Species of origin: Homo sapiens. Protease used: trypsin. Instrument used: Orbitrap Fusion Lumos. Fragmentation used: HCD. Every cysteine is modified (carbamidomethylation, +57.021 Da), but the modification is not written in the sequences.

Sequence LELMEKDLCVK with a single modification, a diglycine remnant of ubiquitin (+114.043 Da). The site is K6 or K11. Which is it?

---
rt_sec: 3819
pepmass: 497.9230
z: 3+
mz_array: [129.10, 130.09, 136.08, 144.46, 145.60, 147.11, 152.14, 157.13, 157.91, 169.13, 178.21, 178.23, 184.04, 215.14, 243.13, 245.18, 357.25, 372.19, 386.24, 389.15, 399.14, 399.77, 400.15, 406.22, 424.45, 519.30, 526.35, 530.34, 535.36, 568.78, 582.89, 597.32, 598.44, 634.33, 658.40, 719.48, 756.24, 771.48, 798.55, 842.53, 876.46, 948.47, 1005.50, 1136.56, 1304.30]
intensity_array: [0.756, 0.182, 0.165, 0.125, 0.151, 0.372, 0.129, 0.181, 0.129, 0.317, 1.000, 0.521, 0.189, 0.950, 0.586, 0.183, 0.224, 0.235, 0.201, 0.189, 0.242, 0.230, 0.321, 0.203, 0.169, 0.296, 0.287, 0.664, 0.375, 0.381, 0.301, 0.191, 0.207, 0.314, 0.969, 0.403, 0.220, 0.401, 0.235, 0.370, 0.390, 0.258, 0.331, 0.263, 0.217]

Agreement with y1 at 147.11, y4 at 519.30 and y5 at 634.33 is found for K6 but not for K11. It sits on K6: LELMEK[GG]DLCVK.

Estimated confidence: 99%
Assignments: 129.10 -> y1-H2O, 130.09 -> y1-NH3, 147.11 -> y1, 215.14 -> a2, 243.13 -> b2, 389.15 -> int DLC, 406.22 -> y3, 519.30 -> y4, 568.78 -> y8++, 634.33 -> y5, 876.46 -> y6, 1005.50 -> y7, 1136.56 -> y8